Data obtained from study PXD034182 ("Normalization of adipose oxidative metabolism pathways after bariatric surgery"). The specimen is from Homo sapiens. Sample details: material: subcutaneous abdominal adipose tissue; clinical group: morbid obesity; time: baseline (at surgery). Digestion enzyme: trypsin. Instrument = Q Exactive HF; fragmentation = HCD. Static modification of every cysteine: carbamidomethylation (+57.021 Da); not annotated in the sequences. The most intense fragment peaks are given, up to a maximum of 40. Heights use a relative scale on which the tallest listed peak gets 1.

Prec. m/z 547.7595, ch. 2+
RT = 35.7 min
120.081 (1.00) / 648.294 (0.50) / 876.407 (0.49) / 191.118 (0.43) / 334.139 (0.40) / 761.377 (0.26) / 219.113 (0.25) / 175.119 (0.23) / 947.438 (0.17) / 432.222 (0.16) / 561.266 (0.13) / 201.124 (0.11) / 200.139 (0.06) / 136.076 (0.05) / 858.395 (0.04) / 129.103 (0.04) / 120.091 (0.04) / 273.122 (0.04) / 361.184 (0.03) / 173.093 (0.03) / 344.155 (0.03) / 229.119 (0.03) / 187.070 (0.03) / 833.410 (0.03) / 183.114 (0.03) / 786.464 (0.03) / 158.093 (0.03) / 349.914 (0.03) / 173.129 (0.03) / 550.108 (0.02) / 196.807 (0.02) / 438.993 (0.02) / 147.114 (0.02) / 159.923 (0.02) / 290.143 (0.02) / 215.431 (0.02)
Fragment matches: 175.119 y1, 290.143 y2, 361.184 y3, 432.222 y4, 561.266 y5, 648.294 y6, 761.377 y7, 876.407 y8, 947.438 y9, 219.113 b2, 334.139 b3, 158.093 y1-NH3, 273.122 y2-NH3, 344.155 y3-NH3, 858.395 y8-H2O, 191.118 a2, 173.129 LS-CO internal, 183.114 LS-H2O internal, 187.070 AD internal, 201.124 LS internal, 229.119 DL internal, 120.081 imm. F
Top candidate: FADLSEAAN(deam)R - 99%
Chemical formula: C46H71N13O18; Matched intensity: 91%; Organism: Homo sapiens; Precursor neutral mass: 1093.504 Da; Residues whose order the peaks leave open: none